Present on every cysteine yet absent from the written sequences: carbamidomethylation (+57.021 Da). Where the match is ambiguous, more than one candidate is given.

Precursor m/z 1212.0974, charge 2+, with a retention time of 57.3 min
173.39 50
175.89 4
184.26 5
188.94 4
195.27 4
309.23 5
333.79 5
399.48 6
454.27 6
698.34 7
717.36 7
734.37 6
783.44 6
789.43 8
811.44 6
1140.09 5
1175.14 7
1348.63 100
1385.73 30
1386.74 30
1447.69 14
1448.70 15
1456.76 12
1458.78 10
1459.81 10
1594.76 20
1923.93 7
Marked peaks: {"y12": 1348.63, "y13": 1447.69, "y14": 1594.76, "y17": 1923.93, "b7-H2O": 698.34, "y13 13C": 1448.70}
Sequence: ELSGIDTLFVPTSSEYSYLSSK, probability 0.60; none of these, probability 0.40
Neutral mass: 2422.180 Da

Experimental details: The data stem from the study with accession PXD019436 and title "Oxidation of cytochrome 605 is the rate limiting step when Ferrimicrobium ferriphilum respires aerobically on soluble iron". The biological source of the sample is Ferrimicrobium acidiphilum DSM 19497. Recorded for this sample: run type: fraction series; strain: DSM 19497; material: cells; fraction: basic reverse phase fraction 12. The proteins were cleaved with trypsin. MS instrument: Orbitrap Fusion | fragmentation: HCD.